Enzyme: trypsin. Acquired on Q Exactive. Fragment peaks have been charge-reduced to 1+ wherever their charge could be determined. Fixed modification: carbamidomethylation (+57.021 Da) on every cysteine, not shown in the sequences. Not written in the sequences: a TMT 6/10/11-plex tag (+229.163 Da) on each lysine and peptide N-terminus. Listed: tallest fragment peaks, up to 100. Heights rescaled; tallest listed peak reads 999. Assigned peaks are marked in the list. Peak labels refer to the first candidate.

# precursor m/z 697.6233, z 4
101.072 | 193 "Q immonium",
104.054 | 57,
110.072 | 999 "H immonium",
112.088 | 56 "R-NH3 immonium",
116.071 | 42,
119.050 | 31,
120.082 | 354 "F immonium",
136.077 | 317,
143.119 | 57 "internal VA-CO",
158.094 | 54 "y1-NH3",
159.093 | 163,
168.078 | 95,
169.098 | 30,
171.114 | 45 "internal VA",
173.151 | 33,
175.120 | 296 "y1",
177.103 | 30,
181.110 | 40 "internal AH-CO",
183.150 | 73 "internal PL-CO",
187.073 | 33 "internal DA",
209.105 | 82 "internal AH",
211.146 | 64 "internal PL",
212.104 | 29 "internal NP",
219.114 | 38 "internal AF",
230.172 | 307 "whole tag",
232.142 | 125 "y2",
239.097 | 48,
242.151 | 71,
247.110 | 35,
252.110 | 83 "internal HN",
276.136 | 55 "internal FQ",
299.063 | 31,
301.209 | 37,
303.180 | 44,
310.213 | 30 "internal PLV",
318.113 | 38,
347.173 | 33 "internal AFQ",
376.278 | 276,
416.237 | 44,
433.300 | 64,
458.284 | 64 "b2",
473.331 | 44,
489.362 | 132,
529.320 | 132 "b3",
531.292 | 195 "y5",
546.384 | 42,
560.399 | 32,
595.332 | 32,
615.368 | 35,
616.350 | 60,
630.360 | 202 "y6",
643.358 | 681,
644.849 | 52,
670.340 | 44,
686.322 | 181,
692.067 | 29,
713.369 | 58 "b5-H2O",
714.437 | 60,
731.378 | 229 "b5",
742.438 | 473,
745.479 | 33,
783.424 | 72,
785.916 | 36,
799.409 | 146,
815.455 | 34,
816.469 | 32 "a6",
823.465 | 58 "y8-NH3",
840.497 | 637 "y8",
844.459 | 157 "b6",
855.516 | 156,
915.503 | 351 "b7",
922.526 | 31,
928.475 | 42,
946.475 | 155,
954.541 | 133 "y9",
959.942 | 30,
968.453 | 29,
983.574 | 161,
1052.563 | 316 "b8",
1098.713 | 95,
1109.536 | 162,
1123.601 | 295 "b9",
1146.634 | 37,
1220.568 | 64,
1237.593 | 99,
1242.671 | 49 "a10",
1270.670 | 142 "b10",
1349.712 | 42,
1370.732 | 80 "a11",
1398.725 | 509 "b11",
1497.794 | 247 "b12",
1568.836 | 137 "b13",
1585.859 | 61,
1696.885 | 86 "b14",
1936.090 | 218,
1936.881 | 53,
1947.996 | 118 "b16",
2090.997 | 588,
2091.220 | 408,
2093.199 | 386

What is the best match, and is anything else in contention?
IDADSIAHAFQVAQHNPLVGLEGR (98%)

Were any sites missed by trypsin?
There are none.